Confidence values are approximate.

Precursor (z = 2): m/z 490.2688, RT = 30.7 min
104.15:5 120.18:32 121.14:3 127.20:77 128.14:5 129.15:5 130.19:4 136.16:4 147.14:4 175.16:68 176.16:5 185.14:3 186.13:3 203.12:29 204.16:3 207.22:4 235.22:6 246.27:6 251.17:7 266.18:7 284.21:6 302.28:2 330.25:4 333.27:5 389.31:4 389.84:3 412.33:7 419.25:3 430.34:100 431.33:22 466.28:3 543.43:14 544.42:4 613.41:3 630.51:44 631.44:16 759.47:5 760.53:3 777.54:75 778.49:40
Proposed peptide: AMFSIPSVK [0.99]
Mods: none; Chemical formula: C45H74N10O12S; Precursor error: +2.3 ppm; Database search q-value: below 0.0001; Taxon: Nitrosopumilus maritimus; Observed mass: 978.523 Da
Explained peaks: imm(M) at 104.15 | imm(F) at 120.18 | y1-H2O at 129.15 | y1 at 147.14 | a2 at 175.16 | b2-H2O at 185.14 | b2 at 203.12 | y2 at 246.27 | y3 at 333.27 | y7++ at 389.31 | y4-H2O at 412.33 | b4-H2O at 419.25 | y4 at 430.34 | y4 isotope at 431.33 | y5 at 543.43 | y5 isotope at 544.42 | y6-NH3 at 613.41 | y6 at 630.51 | y6 isotope at 631.44 | y7-H2O at 759.47 | y7 at 777.54 | y7 isotope at 778.49

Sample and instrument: The sample was taken from Nitrosopumilus maritimus SCM1. Recorded for this sample: strain: SCM1; material: whole cells; medium: trace metal clean medium with 1 mM ammonia. Digestion protease: trypsin. What were the spectra measured on? Orbitrap Fusion. Fragment tolerance: 0.5 m/z.